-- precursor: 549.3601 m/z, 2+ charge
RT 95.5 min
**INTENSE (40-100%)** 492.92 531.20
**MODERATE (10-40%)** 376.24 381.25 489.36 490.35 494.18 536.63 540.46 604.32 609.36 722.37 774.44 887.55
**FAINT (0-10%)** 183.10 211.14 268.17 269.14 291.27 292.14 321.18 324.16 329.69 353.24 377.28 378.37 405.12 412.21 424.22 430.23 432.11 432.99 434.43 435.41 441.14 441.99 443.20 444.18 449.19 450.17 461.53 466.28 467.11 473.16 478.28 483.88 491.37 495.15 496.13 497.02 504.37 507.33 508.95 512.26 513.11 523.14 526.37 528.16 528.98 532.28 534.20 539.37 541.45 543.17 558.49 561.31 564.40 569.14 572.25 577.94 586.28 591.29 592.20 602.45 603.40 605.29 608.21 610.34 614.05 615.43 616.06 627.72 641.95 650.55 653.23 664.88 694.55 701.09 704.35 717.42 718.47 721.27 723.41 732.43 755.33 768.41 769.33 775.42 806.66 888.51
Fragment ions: a2 183.10 | b2 211.14 | b3 324.16 | y1 376.24 | y1 iso1 377.28 | b4 381.25 | y2 489.36 | y7(2+) 492.92 | b5 494.18 | b5 iso1 495.15 | p-H2O(2+) 540.46 | b6-H2O 591.29 | b6-H2O iso1 592.20 | y3 604.32 | y3 iso1 605.29 | b6 609.36 | b6 iso1 610.34 | b7-H2O 704.35 | y4 717.42 | y4 iso1 718.47 | b7 722.37 | b7 iso1 723.41 | y5 774.44 | y5 iso1 775.42 | y6 887.55 | y6 iso1 888.51
First choice: IPLGLDLK[TMT6plex] 0.99
Modified residues: a TMT 6/10/11-plex tag on K8
Calculated mass: 1096.7059 Da
Share of listed intensity explained: 50%
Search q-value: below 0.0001
Protein match: SURP and G-patch domain-containing protein 2 (SUGP2, Q8IX01)
Position in protein: 298-305
Taxon: Homo sapiens
Measured neutral mass: 1096.706 Da

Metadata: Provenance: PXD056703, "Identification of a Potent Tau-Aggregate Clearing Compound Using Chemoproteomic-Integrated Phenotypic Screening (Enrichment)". Species: Homo sapiens. The protein sample was treated with trypsin for digestion. Fragmentation was carried out by CID, with Orbitrap Fusion Lumos as the instrument. Fragment tolerance: 0.5 m/z.